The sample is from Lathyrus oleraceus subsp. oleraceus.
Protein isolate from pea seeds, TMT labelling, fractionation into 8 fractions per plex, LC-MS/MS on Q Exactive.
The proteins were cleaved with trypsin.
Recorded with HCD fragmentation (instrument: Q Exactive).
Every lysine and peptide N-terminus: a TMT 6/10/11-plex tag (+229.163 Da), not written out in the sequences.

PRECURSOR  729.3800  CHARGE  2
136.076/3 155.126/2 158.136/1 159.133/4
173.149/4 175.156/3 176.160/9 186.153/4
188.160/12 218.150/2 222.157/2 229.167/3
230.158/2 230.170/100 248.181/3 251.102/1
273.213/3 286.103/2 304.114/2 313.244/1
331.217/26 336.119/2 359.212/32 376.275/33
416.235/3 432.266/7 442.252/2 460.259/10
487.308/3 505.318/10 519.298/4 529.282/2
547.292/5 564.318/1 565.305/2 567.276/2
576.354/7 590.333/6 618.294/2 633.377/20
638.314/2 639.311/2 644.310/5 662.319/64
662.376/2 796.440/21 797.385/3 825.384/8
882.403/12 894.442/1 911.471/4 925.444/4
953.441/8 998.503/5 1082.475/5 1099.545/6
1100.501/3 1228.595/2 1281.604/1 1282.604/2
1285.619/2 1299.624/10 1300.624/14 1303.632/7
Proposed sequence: ETSDYGAEK
Chance of being right: 0.99
Modifications: only the fixed ones | Elemental formula: C57[13C]8H102N12[15N]2O23 | Theoretical neutral mass: 1456.7451 Da | Mass error: +0.2 ppm | Backbone bonds with an ion: 8 of 8 | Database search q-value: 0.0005 | Species: Pisum sativum | Precursor neutral mass: 1456.745 Da | Stretches of unproven order: none
Fragment assignments:
ion	m/z
imm(Y)	136.076
tag ion	230.170
internal TSD-H2O	286.103
internal TSD	304.114
a1	331.217
internal DYG	336.119
b1	359.212
y1	376.275
a2	432.266
b2-H2O	442.252
b2	460.259
y2-H2O	487.308
y2	505.318
a3	519.298
b3-H2O	529.282
b3	547.292
y3	576.354
y4	633.377
b4-H2O	644.310
b4	662.319
y5	796.440
a5	797.385
b5	825.384
b6	882.403
y6-NH3	894.442
y6	911.471
a7	925.444
b7	953.441
y7	998.503
b8	1082.475
y8	1099.545